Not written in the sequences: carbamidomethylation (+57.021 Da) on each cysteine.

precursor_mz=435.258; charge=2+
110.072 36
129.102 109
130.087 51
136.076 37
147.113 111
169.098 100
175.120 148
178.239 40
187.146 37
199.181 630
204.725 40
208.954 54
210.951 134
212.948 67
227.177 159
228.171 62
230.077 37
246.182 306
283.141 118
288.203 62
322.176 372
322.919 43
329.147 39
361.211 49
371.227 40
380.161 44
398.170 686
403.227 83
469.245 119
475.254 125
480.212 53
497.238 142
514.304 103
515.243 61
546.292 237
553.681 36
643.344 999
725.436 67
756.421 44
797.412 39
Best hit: ILPANDVK, probability 99%
Elemental formula: C39H68N10O12; Calculated mass: 868.5018 Da; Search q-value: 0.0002; Source protein: Kettin homolog (ketn-1, V6CLP5); Order not fixed by the main ion series: none
Fragment assignments: 147.113 is y1 +K, 246.182 is y2 +V, 361.211 is y3 +D, 475.254 is y4 +N, 546.292 is y5 +A, 643.344 is y6 +P, 322.176 is y6++, 227.177 is b2 +IL, 129.102 is y1-H2O, 130.087 is y1-NH3, 228.171 is y2-H2O, 199.181 is a2, 169.098 is internal-PA, 230.077 is internal-ND, 283.141 is internal-PAN, 329.147 is internal-NDV, 398.170 is internal-PAND, 497.238 is internal-PANDV

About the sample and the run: The sample was taken from Caenorhabditis elegans. Conditions of this sample: material: whole body; genotype: wild type; treatment: Escherichia coli OP50 (control); time: 12 h post L4 (young adult); medium: peptone-free medium plates. Protein digestion was performed with trypsin. How were the spectra acquired? On Orbitrap Fusion Lumos, using HCD.